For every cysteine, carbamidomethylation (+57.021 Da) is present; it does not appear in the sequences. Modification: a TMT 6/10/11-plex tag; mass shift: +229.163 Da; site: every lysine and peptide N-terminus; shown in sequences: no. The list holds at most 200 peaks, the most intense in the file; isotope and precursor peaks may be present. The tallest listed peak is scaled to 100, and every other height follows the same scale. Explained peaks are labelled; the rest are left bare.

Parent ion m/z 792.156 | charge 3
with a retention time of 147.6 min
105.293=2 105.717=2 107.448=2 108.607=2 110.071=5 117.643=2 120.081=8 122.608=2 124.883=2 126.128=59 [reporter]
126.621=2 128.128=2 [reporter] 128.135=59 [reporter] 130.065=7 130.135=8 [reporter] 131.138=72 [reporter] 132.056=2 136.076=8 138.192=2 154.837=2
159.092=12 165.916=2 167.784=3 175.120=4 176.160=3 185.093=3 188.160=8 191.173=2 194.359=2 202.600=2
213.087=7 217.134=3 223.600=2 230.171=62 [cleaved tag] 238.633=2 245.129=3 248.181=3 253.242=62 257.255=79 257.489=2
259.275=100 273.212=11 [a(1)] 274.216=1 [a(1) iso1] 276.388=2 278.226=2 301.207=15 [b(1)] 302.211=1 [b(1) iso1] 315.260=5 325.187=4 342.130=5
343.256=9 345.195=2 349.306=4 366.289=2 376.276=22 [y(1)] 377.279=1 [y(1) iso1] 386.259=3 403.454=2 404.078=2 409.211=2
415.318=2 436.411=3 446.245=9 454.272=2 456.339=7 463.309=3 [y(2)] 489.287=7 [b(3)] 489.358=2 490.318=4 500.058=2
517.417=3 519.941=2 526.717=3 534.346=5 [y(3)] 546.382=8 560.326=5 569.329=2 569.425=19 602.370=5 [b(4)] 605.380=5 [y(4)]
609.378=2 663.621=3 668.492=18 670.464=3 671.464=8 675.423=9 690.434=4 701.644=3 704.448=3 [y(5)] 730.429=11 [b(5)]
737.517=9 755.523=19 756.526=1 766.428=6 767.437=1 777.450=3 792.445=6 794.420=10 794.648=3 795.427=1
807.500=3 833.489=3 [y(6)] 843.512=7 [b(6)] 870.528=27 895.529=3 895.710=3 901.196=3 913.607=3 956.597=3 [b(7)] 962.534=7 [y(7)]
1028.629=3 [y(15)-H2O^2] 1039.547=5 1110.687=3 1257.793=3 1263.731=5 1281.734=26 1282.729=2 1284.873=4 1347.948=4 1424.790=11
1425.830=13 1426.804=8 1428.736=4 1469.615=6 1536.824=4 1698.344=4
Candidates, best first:
1. ASTIQIIKVEEVAASK [90%]
Modified residues: only the fixed ones
Formula: C98[13C]12H191N22[15N]3O31
Matched intensity: 34%
Bonds covered: 13 of 15
Protein's organism: Mytilus galloprovincialis
Neutral mass: 2373.446 Da
Residues whose order the peaks leave open: S2-T3, K8-V9

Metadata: The sample originates from Mytilus galloprovincialis. Conditions of this sample: run type: fraction series; material: gills; mixed conditions: control, solvent control (acetone) and TDCPP 10 µg/L at 7 and 28 days; extract: high pH reversed-phase peptide fraction; fraction: fraction 6. Digestion: trypsin. The instrument in this experiment was LTQ Orbitrap Elite.